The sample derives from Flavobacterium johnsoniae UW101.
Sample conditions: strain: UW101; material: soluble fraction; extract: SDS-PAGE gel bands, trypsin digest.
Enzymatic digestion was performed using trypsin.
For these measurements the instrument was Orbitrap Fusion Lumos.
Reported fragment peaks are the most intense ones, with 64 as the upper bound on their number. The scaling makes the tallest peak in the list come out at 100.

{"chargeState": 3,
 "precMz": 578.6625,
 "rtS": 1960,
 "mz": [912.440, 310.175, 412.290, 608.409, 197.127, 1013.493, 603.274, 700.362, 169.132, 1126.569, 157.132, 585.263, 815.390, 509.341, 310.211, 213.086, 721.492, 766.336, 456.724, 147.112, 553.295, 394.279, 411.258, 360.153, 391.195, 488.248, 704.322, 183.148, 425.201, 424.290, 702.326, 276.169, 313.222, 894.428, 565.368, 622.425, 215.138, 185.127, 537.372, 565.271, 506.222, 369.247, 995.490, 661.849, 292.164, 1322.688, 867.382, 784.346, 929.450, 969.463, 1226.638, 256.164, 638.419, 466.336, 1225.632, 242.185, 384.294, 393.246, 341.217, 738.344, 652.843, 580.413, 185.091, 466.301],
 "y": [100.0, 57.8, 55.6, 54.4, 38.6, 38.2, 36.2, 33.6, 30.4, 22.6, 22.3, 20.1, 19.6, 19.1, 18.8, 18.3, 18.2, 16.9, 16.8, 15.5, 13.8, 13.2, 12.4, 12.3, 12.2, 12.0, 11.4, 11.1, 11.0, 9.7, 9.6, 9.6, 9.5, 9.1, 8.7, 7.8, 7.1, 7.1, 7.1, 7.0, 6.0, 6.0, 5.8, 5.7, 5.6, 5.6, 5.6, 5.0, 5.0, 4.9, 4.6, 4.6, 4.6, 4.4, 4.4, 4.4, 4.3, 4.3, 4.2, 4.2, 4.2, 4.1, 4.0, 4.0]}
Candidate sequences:
- ALKVPVITPDFKDYK	99%
Elemental formula: C83H132N18O22; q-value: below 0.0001; Organism: Flavobacterium johnsoniae
Fragment annotation:
- y1, 147.112
- a2, 157.132
- internal VP-CO, 169.132
- internal PD-CO, 185.091
- b2, 185.127
- internal VP, 197.127
- internal PD, 213.086
- internal IT, 215.138
- internal LK, 242.185
- internal FK, 276.169
- y2-H2O, 292.164
- y2, 310.175
- internal PVI, 310.211
- b3, 313.222
- internal PDF, 360.153
- a4, 384.294
- internal DFK, 391.195
- b4-H2O, 394.279
- internal PVIT, 411.258
- b4, 412.290
- internal KVPV, 424.290
- y3, 425.201
- y7^2, 456.724
- internal PDFK, 488.248
- internal DFKD, 506.222
- b5, 509.341
- y4, 553.295
- a6, 580.413
- internal PDFKD, 603.274
- b6, 608.409
- y11-H2O^2, 652.843
- y11^2, 661.849
- y5, 700.362
- b7, 721.492
- internal PDFKDY, 766.336
- y6, 815.390
- y7-H2O, 894.428
- y7, 912.440
- y8, 1013.493
- y9, 1126.569
- y10, 1225.632
- y10 M+1, 1226.638
- y11, 1322.688